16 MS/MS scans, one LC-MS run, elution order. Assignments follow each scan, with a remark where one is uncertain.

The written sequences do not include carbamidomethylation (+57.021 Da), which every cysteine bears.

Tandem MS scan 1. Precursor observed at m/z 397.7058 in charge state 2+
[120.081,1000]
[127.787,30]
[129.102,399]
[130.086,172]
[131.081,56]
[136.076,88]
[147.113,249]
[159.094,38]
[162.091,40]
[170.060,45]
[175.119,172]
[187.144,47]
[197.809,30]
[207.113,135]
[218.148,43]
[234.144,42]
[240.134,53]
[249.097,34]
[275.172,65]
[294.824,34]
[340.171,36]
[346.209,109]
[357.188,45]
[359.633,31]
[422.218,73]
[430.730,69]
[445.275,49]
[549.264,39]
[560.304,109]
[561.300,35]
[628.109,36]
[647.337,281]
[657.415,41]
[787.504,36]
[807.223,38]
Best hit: FSDVAGAK 99%
PTMs: none
Explained intensity: 69%
Order not fixed by the main ion series: none
Identified fragments: 120.081 -> F immonium; 129.102 -> y1-18; 130.086 -> y1-17; 147.113 -> y1; 207.113 -> a2; 218.148 -> y2; 275.172 -> y3; 346.209 -> y4; 445.275 -> y5; 560.304 -> y6; 647.337 -> y7

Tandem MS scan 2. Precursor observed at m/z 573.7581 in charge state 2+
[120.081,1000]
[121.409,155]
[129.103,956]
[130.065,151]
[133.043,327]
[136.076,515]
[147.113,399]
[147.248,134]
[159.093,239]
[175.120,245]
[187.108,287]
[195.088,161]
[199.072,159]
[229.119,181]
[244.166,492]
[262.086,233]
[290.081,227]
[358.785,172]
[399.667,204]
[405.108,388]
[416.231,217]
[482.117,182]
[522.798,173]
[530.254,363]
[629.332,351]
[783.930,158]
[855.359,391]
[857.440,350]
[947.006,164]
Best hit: CEDIVDGNPK 95%
PTMs: only the fixed ones
Explained intensity: 46%
Order not fixed by the main ion series: C1-E2, D6-N8
Identified fragments: 129.103 -> y1-18; 133.043 -> a1; 147.113 -> y1; 244.166 -> y2; 262.086 -> a2; 290.081 -> b2; 405.108 -> b3; 530.254 -> y5; 629.332 -> y6; 857.440 -> y8

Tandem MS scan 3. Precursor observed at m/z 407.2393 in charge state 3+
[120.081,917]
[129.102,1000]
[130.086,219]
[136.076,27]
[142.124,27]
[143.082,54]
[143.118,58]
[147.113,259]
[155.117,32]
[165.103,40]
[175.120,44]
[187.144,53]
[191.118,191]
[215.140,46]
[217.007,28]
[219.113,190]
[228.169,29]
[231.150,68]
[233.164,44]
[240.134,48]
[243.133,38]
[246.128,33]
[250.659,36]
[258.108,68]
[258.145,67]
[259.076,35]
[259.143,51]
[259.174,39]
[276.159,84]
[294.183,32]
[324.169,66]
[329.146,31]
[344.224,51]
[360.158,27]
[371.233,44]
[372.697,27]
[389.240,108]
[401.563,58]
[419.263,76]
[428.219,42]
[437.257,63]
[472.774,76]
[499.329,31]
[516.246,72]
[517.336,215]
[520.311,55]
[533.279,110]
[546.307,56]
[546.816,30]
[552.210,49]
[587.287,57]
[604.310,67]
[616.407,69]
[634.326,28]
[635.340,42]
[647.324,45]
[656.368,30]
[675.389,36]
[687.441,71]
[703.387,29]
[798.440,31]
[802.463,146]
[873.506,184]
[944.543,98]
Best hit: KFAENLKELK 95%
PTMs: none
Explained intensity: 67%
Order not fixed by the main ion series: E4-L6, E8-L9
Identified fragments: 120.081 -> F immonium; 129.102 -> y1-18; 130.086 -> y1-17; 147.113 -> y1; 165.103 -> b3-18^2; 191.118 -> internal FA-28; 215.140 -> internal EL-28; 219.113 -> internal FA; 240.134 -> internal KE-18; 243.133 -> internal EL; 250.659 -> y4-17^2; 258.145 -> internal KE; 259.143 -> b2-17; 259.174 -> y4^2; 371.233 -> y3-18; 389.240 -> y3; 401.563 -> prec-17^3; 437.257 -> y7^2; 472.774 -> y8^2; 499.329 -> y4-18; 517.336 -> y4; 546.307 -> y9^2; 873.506 -> y7; 944.543 -> y8

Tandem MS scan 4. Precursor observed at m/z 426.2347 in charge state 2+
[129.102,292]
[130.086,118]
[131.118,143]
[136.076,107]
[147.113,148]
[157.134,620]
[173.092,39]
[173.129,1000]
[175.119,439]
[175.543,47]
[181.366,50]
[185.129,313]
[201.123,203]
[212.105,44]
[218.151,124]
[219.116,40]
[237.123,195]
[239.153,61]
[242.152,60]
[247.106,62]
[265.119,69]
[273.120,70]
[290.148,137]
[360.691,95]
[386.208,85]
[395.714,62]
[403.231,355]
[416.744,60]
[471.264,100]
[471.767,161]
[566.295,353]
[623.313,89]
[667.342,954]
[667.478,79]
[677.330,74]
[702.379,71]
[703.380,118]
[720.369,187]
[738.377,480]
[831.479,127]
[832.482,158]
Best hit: LATYIDR 98%
PTMs: none
Explained intensity: 57%
Order not fixed by the main ion series: none
Identified fragments: 136.076 -> Y immonium; 157.134 -> a2; 173.092 -> internal AT; 175.119 -> y1; 185.129 -> b2; 237.123 -> internal TY-28; 247.106 -> internal TY-18; 265.119 -> internal TY; 273.120 -> y2-17; 290.148 -> y2; 360.691 -> y6-18^2; 386.208 -> y3-17; 403.231 -> y3; 566.295 -> y4; 667.342 -> y5; 720.369 -> y6-18; 738.377 -> y6

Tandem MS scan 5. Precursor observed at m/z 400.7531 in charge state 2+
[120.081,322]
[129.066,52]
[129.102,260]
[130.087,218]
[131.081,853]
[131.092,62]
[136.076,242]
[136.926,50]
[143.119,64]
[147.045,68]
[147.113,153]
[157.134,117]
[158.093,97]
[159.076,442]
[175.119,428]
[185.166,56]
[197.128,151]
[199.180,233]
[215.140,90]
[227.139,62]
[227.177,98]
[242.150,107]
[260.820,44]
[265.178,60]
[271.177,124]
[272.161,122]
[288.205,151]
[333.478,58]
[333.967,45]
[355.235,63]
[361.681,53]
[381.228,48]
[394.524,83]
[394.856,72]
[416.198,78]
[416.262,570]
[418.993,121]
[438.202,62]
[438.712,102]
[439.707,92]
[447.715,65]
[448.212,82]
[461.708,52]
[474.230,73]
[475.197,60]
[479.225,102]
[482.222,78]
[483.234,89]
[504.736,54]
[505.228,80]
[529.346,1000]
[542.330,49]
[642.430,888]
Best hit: SALLQIR 35%; SALLQLR 35%
Identified fragments for the first candidate: 131.081 -> a2; 158.093 -> y1-17; 159.076 -> b2; 175.119 -> y1; 199.180 -> internal LL-28; 227.177 -> internal LL; 242.150 -> internal LQ; 265.178 -> y4^2; 271.177 -> y2-17; 272.161 -> b3; 288.205 -> y2; 355.235 -> internal LLQ; 416.262 -> y3; 529.346 -> y4; 642.430 -> y5

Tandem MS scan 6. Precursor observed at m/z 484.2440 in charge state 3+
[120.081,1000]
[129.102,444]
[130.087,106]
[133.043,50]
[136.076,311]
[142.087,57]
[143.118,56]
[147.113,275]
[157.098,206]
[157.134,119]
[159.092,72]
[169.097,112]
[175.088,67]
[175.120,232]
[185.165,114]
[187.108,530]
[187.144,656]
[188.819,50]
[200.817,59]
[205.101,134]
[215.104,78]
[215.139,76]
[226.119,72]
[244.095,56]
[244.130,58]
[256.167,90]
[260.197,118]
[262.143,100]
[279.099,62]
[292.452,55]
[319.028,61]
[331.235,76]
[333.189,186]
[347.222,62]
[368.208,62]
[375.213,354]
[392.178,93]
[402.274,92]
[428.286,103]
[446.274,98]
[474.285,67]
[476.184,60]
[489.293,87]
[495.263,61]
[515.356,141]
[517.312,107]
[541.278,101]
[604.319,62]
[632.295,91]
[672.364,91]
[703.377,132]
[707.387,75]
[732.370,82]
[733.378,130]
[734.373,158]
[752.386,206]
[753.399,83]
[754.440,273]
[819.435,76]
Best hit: RAFPCFDEPALK 90%
PTMs: only the fixed ones
Explained intensity: 33%
Order not fixed by the main ion series: R1-F3, P4-C5, D7-E8
Identified fragments: 120.081 -> F immonium; 129.102 -> y1-18; 130.087 -> y1-17; 133.043 -> C(cam) immonium; 147.113 -> y1; 260.197 -> y2; 331.235 -> y3; 347.222 -> a3; 375.213 -> b3; 428.286 -> y4; 632.295 -> b5; 672.364 -> y6; 819.435 -> y7

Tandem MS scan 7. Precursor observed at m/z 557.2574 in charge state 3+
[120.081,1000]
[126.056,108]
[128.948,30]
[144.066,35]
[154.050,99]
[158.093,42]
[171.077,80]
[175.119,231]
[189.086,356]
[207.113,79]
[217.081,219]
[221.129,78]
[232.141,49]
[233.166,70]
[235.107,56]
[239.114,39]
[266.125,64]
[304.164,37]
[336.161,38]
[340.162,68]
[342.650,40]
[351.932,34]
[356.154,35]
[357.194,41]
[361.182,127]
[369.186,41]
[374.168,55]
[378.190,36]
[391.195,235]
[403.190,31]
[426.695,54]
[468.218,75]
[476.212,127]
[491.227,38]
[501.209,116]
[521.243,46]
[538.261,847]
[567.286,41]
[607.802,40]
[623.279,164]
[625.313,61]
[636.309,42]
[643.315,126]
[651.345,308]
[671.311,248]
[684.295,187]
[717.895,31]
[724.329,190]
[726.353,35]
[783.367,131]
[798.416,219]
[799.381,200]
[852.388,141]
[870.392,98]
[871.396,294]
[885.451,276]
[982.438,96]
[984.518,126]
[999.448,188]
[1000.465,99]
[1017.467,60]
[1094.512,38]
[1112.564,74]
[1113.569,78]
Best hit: unidentified

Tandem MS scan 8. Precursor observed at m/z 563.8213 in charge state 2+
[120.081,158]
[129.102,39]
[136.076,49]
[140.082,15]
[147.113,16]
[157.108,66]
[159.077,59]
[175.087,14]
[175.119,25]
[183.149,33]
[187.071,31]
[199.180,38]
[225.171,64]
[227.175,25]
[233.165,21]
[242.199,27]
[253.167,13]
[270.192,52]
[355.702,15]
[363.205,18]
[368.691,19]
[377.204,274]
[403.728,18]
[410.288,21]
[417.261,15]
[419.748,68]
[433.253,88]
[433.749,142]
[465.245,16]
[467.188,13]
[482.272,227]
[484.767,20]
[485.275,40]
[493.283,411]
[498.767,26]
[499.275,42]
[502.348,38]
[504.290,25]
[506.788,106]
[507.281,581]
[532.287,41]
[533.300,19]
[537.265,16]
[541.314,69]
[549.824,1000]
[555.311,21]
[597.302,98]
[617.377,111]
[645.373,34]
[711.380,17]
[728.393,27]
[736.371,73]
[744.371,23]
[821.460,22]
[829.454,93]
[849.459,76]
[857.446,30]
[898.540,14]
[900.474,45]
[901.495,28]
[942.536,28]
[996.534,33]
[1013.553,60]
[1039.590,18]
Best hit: RIDPDLKNR 40%; RIPDDLKNR 5%
Identified fragments for the first candidate: 157.108 -> y1-18; 175.119 -> y1; 242.199 -> a2; 253.167 -> b2-17; 270.192 -> b2; 355.702 -> b6^2; 363.205 -> y6-17^2; 417.261 -> y3; 419.748 -> b7^2; 465.245 -> b4-17; 482.272 -> b4; 555.311 -> prec-17^2; 597.302 -> b5; 645.373 -> y5; 821.460 -> b7-17; 857.446 -> y7

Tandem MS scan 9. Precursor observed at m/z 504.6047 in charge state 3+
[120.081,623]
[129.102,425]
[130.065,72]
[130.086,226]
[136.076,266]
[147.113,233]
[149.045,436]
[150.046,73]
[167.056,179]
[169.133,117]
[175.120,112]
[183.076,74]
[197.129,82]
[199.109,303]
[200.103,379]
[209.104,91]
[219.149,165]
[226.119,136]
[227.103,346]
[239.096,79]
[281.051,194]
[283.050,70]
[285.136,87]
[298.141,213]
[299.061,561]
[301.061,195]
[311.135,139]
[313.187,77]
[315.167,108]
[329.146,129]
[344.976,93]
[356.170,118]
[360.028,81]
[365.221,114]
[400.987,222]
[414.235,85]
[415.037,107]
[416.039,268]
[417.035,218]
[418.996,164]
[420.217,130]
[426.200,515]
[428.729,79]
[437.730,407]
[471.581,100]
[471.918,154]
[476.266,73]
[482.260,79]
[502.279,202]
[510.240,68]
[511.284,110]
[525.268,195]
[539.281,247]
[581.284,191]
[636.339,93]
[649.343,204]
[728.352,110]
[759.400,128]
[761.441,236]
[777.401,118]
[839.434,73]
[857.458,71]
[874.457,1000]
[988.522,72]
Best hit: unassigned

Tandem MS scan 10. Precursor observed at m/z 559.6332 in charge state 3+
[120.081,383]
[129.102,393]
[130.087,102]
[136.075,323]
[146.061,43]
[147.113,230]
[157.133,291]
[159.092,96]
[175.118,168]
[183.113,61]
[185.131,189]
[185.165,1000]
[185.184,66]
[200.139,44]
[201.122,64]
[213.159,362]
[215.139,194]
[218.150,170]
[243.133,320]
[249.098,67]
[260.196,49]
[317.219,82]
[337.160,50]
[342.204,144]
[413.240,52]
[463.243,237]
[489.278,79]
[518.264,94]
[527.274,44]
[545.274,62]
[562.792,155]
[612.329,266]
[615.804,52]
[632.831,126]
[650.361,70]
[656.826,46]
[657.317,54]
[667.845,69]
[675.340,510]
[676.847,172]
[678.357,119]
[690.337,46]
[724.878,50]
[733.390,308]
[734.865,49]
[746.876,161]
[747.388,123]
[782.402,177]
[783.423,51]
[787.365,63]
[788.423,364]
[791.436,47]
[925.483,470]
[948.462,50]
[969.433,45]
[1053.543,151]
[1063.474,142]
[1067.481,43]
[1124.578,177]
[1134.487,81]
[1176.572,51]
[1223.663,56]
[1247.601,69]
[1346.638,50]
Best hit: LALDSREDAEFIVAK 99%
PTMs: none
Explained intensity: 26%
Order not fixed by the main ion series: S5-F11
Identified fragments: 120.081 -> F immonium; 129.102 -> y1-18; 130.087 -> y1-17; 147.113 -> y1; 157.133 -> a2; 185.131 -> b2; 200.139 -> y2-18; 201.122 -> y2-17; 218.150 -> y2; 317.219 -> y3; 413.240 -> b4; 632.831 -> y11^2; 690.337 -> y12^2; 746.876 -> y13^2; 782.402 -> y14^2; 1247.601 -> b11

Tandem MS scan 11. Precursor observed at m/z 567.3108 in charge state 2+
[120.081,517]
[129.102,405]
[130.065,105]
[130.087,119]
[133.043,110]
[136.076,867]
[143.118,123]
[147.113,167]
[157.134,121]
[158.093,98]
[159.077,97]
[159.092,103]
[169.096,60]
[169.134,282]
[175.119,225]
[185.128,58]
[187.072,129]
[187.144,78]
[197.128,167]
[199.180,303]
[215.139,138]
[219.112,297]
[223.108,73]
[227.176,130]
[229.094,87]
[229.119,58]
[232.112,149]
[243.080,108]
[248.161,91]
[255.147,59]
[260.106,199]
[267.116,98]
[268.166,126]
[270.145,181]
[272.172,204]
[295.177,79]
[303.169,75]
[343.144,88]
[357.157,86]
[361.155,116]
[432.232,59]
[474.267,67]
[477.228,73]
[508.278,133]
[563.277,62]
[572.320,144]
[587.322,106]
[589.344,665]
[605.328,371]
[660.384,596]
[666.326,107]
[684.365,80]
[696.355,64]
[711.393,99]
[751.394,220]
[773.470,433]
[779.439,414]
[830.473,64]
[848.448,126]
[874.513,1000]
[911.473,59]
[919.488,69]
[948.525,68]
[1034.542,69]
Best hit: VCTIAPGLFR 98%
PTMs: only the fixed ones
Explained intensity: 39%
Order not fixed by the main ion series: P6-F9
Identified fragments: 120.081 -> F immonium; 133.043 -> C(cam) immonium; 158.093 -> y1-17; 175.119 -> y1; 232.112 -> a2; 260.106 -> b2; 268.166 -> internal PGL; 295.177 -> y5^2; 343.144 -> b3-18; 361.155 -> b3; 572.320 -> y5-17; 589.344 -> y5; 660.384 -> y6; 773.470 -> y7; 874.513 -> y8; 1034.542 -> y9

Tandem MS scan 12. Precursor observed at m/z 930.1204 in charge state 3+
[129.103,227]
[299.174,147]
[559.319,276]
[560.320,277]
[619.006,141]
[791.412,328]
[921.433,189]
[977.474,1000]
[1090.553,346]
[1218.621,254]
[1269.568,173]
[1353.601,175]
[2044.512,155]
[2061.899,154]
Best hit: GLQVVEHCCSVTSLQLGETMPSISR 90%
PTMs: only the fixed ones
Explained intensity: 70%
Order not fixed by the main ion series: G1-Q3, V4-V11, T12-L14, G17-E18, T19-M20, P21-R25
Identified fragments: 299.174 -> b3; 559.319 -> y5; 791.412 -> y7; 977.474 -> y9; 1090.553 -> y10; 1218.621 -> y11; 1269.568 -> b11; 1353.601 -> b12-17

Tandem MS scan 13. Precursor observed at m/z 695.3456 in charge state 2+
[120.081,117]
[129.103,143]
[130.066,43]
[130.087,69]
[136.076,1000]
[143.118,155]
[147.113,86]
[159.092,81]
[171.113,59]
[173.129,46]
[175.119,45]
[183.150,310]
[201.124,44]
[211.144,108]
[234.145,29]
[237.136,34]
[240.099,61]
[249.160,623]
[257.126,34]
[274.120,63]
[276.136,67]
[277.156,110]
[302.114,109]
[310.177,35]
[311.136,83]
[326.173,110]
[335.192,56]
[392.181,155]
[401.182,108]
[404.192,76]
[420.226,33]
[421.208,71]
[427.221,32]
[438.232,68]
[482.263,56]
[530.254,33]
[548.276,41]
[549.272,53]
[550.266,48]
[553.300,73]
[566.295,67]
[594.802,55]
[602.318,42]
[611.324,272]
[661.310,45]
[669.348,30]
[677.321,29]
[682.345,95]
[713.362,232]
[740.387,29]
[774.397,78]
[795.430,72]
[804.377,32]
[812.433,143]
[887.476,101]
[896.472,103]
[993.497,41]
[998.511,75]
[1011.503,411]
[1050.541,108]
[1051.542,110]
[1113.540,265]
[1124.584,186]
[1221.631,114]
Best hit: YVDWIFQQYK 90%
PTMs: none
Explained intensity: 31%
Order not fixed by the main ion series: Y1-I5
Identified fragments: 120.081 -> F immonium; 129.103 -> y1-18; 130.087 -> y1-17; 136.076 -> Y immonium; 147.113 -> y1; 159.092 -> W immonium; 310.177 -> y2; 401.182 -> internal VDW; 404.192 -> internal FQQ; 420.226 -> y3-18; 421.208 -> y3-17; 438.232 -> y3; 549.272 -> y4-17; 566.295 -> y4; 677.321 -> b5; 713.362 -> y5

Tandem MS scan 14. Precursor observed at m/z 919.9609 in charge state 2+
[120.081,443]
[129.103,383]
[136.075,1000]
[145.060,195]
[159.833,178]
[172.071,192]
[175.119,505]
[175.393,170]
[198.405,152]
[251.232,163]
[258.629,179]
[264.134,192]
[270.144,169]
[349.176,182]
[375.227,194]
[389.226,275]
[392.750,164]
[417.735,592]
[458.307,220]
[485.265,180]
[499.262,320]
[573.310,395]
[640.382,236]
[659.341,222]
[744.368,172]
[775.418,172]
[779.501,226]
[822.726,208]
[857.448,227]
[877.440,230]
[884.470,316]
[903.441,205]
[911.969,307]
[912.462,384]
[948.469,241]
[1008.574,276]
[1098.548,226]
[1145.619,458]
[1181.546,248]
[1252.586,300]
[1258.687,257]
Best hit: no peptide assigned

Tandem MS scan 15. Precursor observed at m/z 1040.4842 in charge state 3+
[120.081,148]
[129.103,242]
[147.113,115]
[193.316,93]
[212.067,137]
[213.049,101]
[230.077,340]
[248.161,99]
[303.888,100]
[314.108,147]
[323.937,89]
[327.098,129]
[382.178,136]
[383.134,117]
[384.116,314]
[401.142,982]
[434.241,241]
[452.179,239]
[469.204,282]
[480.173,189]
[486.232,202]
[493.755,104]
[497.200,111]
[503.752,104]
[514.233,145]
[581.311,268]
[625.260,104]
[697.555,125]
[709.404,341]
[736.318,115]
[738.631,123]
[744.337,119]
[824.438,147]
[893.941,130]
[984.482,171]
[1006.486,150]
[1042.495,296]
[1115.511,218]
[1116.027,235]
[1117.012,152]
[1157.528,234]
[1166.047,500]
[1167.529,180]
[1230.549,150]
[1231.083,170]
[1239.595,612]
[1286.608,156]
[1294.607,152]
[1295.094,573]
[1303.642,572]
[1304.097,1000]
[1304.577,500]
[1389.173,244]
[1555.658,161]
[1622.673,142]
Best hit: no peptide assigned

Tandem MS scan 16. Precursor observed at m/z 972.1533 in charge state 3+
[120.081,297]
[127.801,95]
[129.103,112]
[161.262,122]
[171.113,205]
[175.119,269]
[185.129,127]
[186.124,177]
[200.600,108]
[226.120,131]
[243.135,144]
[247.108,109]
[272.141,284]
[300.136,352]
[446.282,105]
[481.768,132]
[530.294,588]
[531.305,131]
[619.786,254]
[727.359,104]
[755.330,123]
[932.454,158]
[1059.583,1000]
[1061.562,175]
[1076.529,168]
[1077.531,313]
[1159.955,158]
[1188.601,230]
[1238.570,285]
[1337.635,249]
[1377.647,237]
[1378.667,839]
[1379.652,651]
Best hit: no confident match

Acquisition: Enzyme used for proteolysis: trypsin. Note that the instrument was Q Exactive HF.